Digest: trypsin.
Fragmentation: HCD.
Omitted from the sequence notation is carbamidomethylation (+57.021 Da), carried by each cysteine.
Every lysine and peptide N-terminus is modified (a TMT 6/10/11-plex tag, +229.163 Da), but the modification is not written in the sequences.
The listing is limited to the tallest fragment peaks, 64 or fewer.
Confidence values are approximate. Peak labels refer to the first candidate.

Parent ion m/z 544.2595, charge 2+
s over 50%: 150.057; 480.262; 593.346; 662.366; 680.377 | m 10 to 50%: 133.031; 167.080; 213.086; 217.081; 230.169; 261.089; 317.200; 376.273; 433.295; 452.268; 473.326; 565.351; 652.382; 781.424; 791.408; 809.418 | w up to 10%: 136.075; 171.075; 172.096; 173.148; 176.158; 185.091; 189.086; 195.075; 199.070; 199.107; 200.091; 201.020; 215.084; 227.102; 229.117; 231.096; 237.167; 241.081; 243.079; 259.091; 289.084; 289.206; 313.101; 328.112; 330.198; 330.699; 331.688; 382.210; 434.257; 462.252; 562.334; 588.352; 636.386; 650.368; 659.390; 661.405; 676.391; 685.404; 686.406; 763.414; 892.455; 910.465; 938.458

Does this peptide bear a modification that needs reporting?
No, none to report.

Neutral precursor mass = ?
Computed: 1086.504 Da. Method: (m/z − 1.00728) × 2.

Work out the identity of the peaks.
y1 at 150.06, b1 at 317.20, b2 at 480.26, b3 at 593.35, b4 at 680.38, b5 at 809.42, b6 at 938.46, y2-H2O at 261.09, b2-H2O at 462.25, b4-H2O at 662.37, b5-H2O at 791.41, a1 at 289.21, a2 at 452.27, a3 at 565.35, a4 at 652.38, a5 at 781.42, a6 at 910.47, internal SE-CO at 189.09, internal SE-H2O at 199.07, internal SE at 217.08, internal EE-CO at 231.10, internal EE-H2O at 241.08, internal EE at 259.09, imm(Y) at 136.08, whole tag at 230.17

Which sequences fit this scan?
SYLSEEM
Match confidence: confident, 99%

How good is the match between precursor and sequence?
The calculated m/z comes out at 544.2626, for an error of -5.7 ppm.

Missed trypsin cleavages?
No site was missed.

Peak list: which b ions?
b1, b2, b3, b4, b5 and b6.

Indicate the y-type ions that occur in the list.
y1.